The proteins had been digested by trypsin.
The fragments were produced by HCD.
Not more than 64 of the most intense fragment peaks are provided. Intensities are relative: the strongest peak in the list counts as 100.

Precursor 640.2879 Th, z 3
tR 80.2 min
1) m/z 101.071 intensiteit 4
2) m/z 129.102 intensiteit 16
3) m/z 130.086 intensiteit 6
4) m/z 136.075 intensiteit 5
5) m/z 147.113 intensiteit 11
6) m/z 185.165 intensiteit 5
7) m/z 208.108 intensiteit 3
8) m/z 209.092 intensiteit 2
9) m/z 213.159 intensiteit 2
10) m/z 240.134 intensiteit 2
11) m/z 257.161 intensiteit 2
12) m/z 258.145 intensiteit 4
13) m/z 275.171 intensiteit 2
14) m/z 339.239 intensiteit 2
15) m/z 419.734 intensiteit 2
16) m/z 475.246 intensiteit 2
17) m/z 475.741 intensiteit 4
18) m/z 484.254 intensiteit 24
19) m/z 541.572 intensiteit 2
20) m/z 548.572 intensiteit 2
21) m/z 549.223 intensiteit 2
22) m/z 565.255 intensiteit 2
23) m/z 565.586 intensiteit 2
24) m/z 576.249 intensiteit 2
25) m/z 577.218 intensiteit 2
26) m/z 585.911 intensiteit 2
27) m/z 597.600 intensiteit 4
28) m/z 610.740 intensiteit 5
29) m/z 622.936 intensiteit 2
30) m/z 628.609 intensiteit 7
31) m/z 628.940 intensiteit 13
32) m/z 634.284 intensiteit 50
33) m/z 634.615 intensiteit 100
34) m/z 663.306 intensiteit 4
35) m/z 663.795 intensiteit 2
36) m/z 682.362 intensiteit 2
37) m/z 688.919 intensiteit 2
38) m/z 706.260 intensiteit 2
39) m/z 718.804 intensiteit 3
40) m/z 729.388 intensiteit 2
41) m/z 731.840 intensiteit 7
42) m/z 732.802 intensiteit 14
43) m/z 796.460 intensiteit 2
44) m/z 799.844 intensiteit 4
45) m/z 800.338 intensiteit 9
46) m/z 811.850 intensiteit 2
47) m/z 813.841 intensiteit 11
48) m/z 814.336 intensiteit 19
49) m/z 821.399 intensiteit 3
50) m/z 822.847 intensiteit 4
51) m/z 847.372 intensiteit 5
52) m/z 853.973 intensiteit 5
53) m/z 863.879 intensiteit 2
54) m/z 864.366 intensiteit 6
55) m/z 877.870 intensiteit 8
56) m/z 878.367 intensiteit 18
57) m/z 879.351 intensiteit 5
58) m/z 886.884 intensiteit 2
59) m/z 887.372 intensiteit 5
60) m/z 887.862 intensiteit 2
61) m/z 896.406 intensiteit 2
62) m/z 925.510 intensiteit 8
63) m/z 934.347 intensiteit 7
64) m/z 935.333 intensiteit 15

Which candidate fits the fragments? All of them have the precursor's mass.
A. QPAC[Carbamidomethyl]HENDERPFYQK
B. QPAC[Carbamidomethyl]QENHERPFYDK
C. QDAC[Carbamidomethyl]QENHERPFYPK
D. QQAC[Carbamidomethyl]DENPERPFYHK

Choose A, QPAC[Carbamidomethyl]HENDERPFYQK.

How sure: near certain, 99%
What each peak is: 634.615 -> precursor-NH3^3+; 634.284 -> precursor-H2O^3+; 484.254 -> y7^2+; 814.336 -> b13-NH3^2+; 878.367 -> b14-NH3^2+; 129.102 -> y1-H2O; 935.333 -> b8-NH3; 732.802 -> b12-NH3^2+; 147.113 -> y1; 813.841 -> b13-H2O^2+; 877.870 -> b14-H2O^2+; 934.347 -> b8-H2O; 731.840 -> y11^2+; 130.086 -> y1-NH3; 136.075 -> immonium Y; 610.740 -> b10-NH3^2+; 847.372 -> y13^2+; 475.741 -> y7-NH3^2+; 822.847 -> b13^2+; 663.306 -> y10^2+; 101.071 -> a1; 258.145 -> y2-NH3; 597.600 -> y14^3+; 208.108 -> b2-H2O; 577.218 -> b5-NH3; 682.362 -> y5; 886.884 -> b14^2+; 565.586 -> y13^3+ isotope; 257.161 -> y2-H2O; 706.260 -> b6-NH3; 811.850 -> y12^2+; 541.572 -> y12^3+; 475.246 -> y7-H2O^2+; 209.092 -> b2-NH3; 419.734 -> y6^2+; 565.255 -> y13^3+; 275.171 -> y2